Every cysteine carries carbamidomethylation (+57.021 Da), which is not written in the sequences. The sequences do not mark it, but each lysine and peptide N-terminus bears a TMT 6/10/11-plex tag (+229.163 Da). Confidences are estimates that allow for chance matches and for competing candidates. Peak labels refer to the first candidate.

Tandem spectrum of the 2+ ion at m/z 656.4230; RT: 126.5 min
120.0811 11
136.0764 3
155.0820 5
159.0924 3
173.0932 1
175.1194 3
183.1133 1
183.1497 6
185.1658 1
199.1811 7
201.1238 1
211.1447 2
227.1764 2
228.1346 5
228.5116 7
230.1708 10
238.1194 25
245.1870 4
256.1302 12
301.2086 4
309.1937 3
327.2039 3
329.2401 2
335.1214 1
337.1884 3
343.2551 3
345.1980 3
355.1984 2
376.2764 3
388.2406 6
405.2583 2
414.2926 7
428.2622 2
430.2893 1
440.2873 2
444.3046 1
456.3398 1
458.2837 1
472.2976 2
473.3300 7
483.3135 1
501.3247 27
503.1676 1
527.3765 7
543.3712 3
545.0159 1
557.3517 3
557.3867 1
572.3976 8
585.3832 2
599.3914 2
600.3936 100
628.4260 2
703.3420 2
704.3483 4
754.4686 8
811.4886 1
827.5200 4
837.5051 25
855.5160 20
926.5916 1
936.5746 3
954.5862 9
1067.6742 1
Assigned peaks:
y2: 245.1870
b1: 301.2086
b2: 388.2406
b3: 501.3247
b4: 600.3936
b6: 754.4686
b7: 855.5160
b8: 954.5862
b9: 1067.6742
y2-H2O: 227.1764
b3-H2O: 483.3135
b7-H2O: 837.5051
b8-H2O: 936.5746
a3: 473.3300
a4: 572.3976
a7: 827.5200
a8: 926.5916
int(PG): 155.0820
int(SL-H2O): 183.1133
int(SL): 201.1238
int(PGT-H2O): 238.1194
int(PGT): 256.1302
int(VPGT): 355.1984
intact tag: 230.1708
What it could be:
  ASLVPGTVLIL (99%)
PTMs: only the fixed ones
Elemental formula: C59[13C]4H111N12[15N]O16
Precursor mass error: -4.7 ppm
Explained intensity: 70%
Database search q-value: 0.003
Cleavage: one end was not made by the enzyme
Residues whose order the peaks leave open: P5-G6

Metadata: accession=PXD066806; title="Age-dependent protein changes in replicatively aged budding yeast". organism=Saccharomyces cerevisiae. The study asks which nuclear proteins change in abundance in the earliest stages of replicative aging in budding yeast. Nuclei from young daughter cells (about 0-2 generations) and moderately aged mother cells (about 6-7 generations) from mini-chemostat aging devices were compared by TMT proteomics, with 5 biological replicates per group multiplexed together. Recorded for this sample: strain: BY4743 (diploid); material: isolated nuclei. The digest was prepared with trypsin. The mass spectrometer used for acquisition was Q Exactive.